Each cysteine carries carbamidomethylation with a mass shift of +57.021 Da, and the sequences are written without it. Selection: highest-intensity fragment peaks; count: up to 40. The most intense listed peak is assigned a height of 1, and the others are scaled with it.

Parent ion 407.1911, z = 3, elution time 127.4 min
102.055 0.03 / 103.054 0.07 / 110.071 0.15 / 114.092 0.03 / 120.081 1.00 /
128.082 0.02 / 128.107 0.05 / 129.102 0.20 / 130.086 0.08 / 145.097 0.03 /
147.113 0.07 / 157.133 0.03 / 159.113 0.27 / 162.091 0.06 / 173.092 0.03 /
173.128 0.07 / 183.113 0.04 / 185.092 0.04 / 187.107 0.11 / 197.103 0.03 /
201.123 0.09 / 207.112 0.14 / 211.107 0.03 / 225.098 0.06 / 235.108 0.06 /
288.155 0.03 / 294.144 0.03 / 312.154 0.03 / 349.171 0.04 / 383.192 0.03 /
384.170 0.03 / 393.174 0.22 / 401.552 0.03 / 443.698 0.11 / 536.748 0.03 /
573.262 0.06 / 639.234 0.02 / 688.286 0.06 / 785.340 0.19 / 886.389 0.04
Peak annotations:
m/z 147.11: y1 +K
m/z 349.17: y3 +SD
m/z 573.26: y5 +SH
m/z 688.29: y6 +D
m/z 785.34: y7 +P
m/z 393.17: y7++
m/z 886.39: y8 +T
m/z 443.70: y8++
m/z 536.75: y10++ +SV
m/z 235.11: b2 +FS
m/z 129.10: y1-H2O
m/z 130.09: y1-NH3
m/z 384.17: y7-H2O++
m/z 207.11: a2
m/z 159.11: internal-SV-CO
m/z 173.13: internal-VT-CO
m/z 183.11: internal-VT-H2O
m/z 187.11: internal-SV
m/z 197.10: internal-SH-CO
m/z 201.12: internal-VT
m/z 225.10: internal-SH
m/z 288.16: internal-SVT
m/z 639.23: internal-PDSHSD
m/z 110.07: imm(H)
m/z 120.08: imm(F)
Peptide call: FSVTPDSHSDK
Reliability: very strong, 99%
Other candidates: none found
PTMs: none
Formula: C52H78N14O20
Calculated monoisotopic mass: 1218.5517 Da
Precursor mass error: -0.2 ppm
Cleavages seen: 8 of 10
Measured neutral mass: 1218.551 Da

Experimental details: The sample analysed here came from Brugia malayi. Experimental condition: material: whole worms; time: adult male; treatment: PNGase F deglycosylation in 18O water; extract: total tryptic peptides (no enrichment). Peptides were produced with trypsin as the protease. MS instrument: Q Exactive.